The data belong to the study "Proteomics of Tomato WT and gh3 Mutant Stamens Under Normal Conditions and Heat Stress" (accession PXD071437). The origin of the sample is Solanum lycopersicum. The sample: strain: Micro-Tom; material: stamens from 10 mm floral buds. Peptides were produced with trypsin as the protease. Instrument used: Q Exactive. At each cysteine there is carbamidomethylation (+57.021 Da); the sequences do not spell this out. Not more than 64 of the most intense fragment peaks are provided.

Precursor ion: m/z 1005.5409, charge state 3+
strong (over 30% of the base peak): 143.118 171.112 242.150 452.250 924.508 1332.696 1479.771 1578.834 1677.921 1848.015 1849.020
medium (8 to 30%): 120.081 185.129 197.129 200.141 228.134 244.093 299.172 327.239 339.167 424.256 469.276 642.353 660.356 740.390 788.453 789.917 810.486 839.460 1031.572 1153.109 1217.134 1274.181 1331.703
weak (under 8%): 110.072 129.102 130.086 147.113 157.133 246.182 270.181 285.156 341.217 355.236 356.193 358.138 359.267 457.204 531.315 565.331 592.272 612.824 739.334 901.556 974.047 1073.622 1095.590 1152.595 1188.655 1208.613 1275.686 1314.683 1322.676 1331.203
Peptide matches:
1. GIALNLENENVGIVVFGSDTAIKEGDLVK (prob. 99%)
Modified residues: none | Molecular formula: C133H220N34O45 | Monoisotopic mass: 3013.5972 Da | Mass error: +1.2 ppm | Bonds covered: 22 of 28 | Order not fixed by the main ion series: G1-I2, E9-N10, G12-I13, T20-I22, G25-D26
Labelled peaks: 120.081 [immonium F] | 129.102 [y1-H2O] | 130.086 [y1-NH3] | 143.118 [a2] | 147.113 [y1] | 157.133 [int. IA-CO] | 171.112 [b2] | 185.129 [int. IA] | 200.141 [int. LN-CO] | 228.134 [int. LN] | 242.150 [b3] | 244.093 [int. EN] | 246.182 [y2] | 270.181 [int. VGI] | 299.172 [int. ALN] | 327.239 [a4] | 341.217 [int. LNL] | 355.236 [b4] | 358.138 [int. NEN] | 359.267 [y3] | 452.250 [b5-NH3] | 457.204 [int. NENV] | 469.276 [b5] | 531.315 [y5] | 565.331 [b6-NH3] | 642.353 [y6-H2O] | 660.356 [y6] | 740.390 [y14^2] | 788.453 [y7] | 789.917 [y15^2] | 839.460 [y16^2] | 924.508 [y18^2] | 974.047 [y19^2] | 1073.622 [y10] | 1095.590 [y21^2] | 1152.595 [y22^2] | 1188.655 [y11] | 1208.613 [y23-NH3^2] | 1217.134 [y23^2] | 1275.686 [y12] | 1314.683 [y13-H2O] | 1332.696 [y13] | 1479.771 [y14] | 1578.834 [y15] | 1677.921 [y16] | 1848.015 [y18] | 1849.020 [y18 isotope]